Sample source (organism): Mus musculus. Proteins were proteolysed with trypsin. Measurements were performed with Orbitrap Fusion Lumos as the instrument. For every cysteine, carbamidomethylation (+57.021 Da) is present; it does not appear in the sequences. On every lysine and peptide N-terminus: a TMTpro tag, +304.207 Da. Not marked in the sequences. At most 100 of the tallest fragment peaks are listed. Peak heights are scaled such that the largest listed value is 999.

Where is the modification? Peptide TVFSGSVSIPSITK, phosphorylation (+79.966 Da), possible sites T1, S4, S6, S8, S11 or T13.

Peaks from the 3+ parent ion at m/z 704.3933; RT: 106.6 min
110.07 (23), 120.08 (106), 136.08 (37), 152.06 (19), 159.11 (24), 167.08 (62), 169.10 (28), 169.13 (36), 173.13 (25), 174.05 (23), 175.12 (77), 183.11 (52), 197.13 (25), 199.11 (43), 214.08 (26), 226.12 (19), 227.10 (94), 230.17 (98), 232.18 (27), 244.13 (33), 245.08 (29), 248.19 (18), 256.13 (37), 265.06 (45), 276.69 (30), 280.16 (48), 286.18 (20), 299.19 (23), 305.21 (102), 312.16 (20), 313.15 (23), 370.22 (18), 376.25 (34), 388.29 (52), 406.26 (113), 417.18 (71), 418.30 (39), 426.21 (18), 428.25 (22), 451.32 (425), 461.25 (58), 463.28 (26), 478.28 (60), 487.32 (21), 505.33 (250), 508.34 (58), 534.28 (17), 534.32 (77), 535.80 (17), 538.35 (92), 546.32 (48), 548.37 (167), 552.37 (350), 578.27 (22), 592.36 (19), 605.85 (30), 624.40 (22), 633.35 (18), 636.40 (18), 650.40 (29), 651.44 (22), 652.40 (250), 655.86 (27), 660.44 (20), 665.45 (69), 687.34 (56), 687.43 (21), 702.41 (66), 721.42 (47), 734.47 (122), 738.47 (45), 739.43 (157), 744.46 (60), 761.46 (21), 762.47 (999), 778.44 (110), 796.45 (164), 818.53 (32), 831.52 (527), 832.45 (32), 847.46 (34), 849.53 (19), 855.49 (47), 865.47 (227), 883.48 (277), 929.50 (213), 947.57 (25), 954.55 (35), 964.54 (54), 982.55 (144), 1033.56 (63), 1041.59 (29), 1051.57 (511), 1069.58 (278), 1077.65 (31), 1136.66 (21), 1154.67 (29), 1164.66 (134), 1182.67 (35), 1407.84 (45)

The fragment evidence, y2^2+ at 276.69, y2 at 552.37 and y3 at 665.45, agrees with S11 but not with T13. The ions y5 at 929.50, b8 at 1069.58 and b9 at 1182.67 fit S11 and not S8. The observation of b6 at 883.48, y5 at 929.50 and b8 at 1069.58 is consistent with S11 and inconsistent with S6. TVFSGSVSIPS(ph)ITK, modified at S11.

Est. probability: 0.99
Interpreted peaks: 831.52 y5-H3PO4, 1051.57 b8-H2O, 451.32 y1, 552.37 y2, 1069.58 b8, 883.48 b6, 505.33 b2, 652.40 b3, 865.47 b6-H2O, 929.50 y5, 796.45 b5, 739.43 b4, 982.55 b7, 1164.66 b9-H2O, 734.47 y4-H3PO4, 406.26 b1, 778.44 b5-H2O, 120.08 imm. F, 305.21 tag ion, 665.45 y3, 964.54 b7-H2O, 721.42 b4-H2O, 855.49 a6, 265.06 int PS(ph), 954.55 a7, 1182.67 b9, 244.13 int GSV, 832.45 y4, 276.69 y2^2+, 1041.59 a8, 1154.67 a9, 624.40 a3, 487.32 b2-H2O, 226.12 int GSV-H2O